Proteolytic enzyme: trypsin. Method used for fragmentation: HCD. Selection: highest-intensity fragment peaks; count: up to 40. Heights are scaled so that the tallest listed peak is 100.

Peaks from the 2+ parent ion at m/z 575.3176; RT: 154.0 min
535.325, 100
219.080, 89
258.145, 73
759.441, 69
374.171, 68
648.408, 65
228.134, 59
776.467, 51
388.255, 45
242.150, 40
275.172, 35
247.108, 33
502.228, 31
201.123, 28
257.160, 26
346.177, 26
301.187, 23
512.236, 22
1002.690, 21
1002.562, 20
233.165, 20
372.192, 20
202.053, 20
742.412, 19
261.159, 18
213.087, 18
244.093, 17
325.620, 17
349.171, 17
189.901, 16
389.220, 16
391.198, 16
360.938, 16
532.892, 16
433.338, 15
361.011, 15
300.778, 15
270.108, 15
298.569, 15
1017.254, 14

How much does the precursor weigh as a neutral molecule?
The value is 1148.621 Da, the product of (m/z − 1.00728) and 2.

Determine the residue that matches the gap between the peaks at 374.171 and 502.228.
Observed 128.057, residue mass 128.059, matched to glutamine (Q).

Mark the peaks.
535.33 is y(4) | 258.15 is y(2)-NH3 | 759.44 is y(6)-NH3 | 374.17 is b(3) | 648.41 is y(5) | 228.13 is int(VQ) | 776.47 is y(6) | 388.26 is y(3) | 242.15 is int(QL) | 275.17 is y(2) | 247.11 is a(2) | 502.23 is b(4) | 257.16 is y(2)-H2O | 346.18 is a(3) | 233.17 is int(LF-CO) | 261.16 is int(LF) | 389.22 is int(QLF) | 391.20 is int(YVQ)

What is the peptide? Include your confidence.
[-17.0265]-QYVQLFLQK
Confidence: high, 99%

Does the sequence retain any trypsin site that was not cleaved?
None were missed.